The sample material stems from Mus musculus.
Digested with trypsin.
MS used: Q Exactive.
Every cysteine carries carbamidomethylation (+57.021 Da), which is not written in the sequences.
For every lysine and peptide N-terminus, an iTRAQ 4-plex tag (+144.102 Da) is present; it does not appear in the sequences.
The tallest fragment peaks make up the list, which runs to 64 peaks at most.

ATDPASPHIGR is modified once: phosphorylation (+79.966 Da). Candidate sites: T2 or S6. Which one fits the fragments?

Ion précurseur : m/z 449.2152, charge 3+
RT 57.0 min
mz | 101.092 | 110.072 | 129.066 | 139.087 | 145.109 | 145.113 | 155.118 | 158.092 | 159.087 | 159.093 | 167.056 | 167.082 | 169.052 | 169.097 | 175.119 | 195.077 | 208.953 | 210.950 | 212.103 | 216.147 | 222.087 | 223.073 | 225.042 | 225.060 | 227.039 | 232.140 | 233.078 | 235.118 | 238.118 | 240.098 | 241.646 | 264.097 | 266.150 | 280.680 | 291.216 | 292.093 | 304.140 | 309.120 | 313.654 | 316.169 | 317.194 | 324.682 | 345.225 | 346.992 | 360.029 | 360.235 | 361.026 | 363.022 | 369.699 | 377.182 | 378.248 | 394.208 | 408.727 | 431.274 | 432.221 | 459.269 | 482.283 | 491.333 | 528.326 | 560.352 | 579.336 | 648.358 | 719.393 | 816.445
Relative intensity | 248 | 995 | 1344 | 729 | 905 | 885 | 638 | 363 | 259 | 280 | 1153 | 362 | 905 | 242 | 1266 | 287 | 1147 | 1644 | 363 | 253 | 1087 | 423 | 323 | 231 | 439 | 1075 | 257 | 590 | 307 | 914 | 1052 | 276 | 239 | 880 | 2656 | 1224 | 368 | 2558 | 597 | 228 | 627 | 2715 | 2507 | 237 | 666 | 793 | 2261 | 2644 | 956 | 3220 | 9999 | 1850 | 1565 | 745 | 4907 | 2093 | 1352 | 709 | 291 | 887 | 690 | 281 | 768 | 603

S6 is the modified position, so the peptide reads ATDPAS[Phospho]PHIGR. When tested against b2 at 317.194 and b3 at 432.221, the placement at S6 holds and the placement at T2 does not.

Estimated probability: 0.90
Fragment annotation:
110.072: immonium H
145.109: whole tag
158.092: y1-NH3
175.119: y1
216.147: b1
232.140: y2
241.646: y4²⁺
317.194: b2
324.682: y6-H3PO4²⁺
345.225: y3
408.727: y8-H3PO4²⁺
432.221: b3
482.283: y4
579.336: y5
648.358: y6-H3PO4
719.393: y7-H3PO4
816.445: y8-H3PO4